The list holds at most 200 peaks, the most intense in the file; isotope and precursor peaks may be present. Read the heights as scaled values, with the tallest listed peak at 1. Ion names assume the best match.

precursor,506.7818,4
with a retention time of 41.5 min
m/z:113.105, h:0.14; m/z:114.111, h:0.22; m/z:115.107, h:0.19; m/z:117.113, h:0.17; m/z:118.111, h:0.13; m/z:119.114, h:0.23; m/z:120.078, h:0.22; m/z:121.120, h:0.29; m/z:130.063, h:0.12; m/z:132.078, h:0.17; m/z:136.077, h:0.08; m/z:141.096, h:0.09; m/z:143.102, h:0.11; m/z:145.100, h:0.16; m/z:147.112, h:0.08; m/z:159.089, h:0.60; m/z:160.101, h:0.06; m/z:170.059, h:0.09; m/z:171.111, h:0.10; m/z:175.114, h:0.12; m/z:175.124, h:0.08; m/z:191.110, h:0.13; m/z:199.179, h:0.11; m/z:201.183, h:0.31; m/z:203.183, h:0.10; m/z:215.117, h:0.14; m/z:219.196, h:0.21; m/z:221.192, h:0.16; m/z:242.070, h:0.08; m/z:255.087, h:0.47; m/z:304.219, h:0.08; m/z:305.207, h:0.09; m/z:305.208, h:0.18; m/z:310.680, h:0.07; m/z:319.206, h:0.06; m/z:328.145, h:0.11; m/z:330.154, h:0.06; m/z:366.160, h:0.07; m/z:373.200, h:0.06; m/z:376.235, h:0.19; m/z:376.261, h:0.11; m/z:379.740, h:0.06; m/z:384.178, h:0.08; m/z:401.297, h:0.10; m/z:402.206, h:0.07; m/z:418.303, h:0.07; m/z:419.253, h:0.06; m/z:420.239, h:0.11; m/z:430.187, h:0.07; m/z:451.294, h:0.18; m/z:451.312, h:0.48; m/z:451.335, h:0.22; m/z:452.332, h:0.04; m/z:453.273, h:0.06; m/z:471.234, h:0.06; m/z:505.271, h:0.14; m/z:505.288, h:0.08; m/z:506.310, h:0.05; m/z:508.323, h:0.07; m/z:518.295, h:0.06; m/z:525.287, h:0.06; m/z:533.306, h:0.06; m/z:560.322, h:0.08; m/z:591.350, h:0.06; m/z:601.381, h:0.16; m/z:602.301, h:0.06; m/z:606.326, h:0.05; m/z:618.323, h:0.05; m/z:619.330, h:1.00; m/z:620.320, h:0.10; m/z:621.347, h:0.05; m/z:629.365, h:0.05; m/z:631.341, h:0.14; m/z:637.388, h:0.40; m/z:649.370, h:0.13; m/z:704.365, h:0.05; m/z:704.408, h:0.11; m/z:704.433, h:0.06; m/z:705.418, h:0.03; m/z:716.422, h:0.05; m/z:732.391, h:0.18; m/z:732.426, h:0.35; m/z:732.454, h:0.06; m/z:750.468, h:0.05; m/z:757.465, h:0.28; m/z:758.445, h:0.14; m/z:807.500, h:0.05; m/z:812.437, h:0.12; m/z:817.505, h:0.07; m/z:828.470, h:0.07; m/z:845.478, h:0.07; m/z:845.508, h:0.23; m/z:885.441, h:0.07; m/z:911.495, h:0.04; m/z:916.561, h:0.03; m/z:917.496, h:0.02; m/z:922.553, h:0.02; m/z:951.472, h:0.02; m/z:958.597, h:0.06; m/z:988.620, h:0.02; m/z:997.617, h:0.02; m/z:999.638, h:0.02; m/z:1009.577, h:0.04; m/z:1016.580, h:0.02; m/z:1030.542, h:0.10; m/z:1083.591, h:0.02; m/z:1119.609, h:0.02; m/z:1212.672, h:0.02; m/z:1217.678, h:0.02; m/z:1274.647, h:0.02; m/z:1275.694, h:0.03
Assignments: 619.330 -> b3 | 159.089 -> imm W | 451.312 -> y1 | 637.388 -> y2 | 732.426 -> b4 | 121.120 -> reporter | 119.114 -> reporter | 845.508 -> b5 | 114.111 -> reporter | 115.107 -> reporter | 117.113 -> reporter | 113.105 -> reporter | 118.111 -> reporter | 828.470 -> b5-NH3 | 958.597 -> b6 | 591.350 -> a3 | 319.206 -> y2²⁺ | 704.433 -> a4 | 525.287 -> y7-NH3²⁺ | 602.301 -> b3-NH3 | 807.500 -> y4 | 750.468 -> y3 | 1009.577 -> y6 | 922.553 -> y5 | 997.617 -> b7-H2O | 1217.678 -> b9
Hits:
#1 (itraq8)-AENLLLGSDGLWK(itraq8) 99%
Modified residues: an iTRAQ 8-plex tag on the N-terminus and an iTRAQ 8-plex tag on K13 | Calculated mass: 2023.1563 Da | Bonds covered: 10 of 12 | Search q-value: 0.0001 | Neutral mass: 2023.098 Da

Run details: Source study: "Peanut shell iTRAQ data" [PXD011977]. This one is from Arachis hypogaea. Experimental condition: run type: fraction series; material: shell; extract: high-pH reversed-phase peptide fraction; itraq channels: mixed treatment conditions. enzyme=trypsin. The peptides were measured on TripleTOF 5600.